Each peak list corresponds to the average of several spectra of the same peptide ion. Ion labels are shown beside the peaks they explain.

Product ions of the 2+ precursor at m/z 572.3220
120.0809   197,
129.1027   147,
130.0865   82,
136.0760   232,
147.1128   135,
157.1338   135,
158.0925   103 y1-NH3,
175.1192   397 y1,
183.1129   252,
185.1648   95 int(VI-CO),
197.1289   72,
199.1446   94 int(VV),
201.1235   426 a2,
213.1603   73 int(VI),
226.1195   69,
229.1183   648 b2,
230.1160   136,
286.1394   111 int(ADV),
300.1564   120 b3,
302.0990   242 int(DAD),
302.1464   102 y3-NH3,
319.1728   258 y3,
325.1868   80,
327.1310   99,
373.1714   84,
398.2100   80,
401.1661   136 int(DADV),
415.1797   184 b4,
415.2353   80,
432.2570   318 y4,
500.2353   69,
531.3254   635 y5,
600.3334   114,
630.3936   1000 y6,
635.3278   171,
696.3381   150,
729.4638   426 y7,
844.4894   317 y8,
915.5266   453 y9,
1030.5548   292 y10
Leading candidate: LDADVVVIGSR
Confidence: 0.99
Mods: none | Molecular formula: C49H86N14O17 | Explained intensity: 73% | Residues the ladder does not order: G9-S10

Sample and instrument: Taxon: Escherichia coli. Method used for fragmentation: HCD.